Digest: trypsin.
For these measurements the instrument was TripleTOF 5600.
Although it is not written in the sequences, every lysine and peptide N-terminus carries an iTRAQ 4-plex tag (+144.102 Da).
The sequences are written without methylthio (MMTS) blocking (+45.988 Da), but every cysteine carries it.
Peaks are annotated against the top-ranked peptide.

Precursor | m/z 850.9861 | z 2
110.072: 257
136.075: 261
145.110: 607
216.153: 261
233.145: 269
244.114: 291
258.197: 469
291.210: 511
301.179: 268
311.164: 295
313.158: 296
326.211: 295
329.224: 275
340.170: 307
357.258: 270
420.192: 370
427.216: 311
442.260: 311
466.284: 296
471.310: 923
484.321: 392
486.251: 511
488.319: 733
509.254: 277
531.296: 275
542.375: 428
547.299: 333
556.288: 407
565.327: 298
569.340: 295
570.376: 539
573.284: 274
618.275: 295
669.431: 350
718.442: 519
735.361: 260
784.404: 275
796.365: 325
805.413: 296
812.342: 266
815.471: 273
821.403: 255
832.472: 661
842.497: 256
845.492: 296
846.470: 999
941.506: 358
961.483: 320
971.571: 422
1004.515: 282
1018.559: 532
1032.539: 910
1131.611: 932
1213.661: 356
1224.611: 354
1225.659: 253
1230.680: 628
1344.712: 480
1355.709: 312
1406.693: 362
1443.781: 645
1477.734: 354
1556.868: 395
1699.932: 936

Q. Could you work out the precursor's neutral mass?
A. 1699.958 Da, which is the difference m/z − 1.00728 multiplied by 2.

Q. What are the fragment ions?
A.
145.110 cleaved tag
258.197 b1+
357.258 b2+
471.310 b3+
488.319 y4+
570.376 b4+
669.431 b5+
846.470 y8+
961.483 y9+
1032.539 y10+
1131.611 y11+
1213.661 b11+
1230.680 y12+
1344.712 y13+
1443.781 y14+

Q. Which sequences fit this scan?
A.
  IVNVVADGVSDLSLR | secure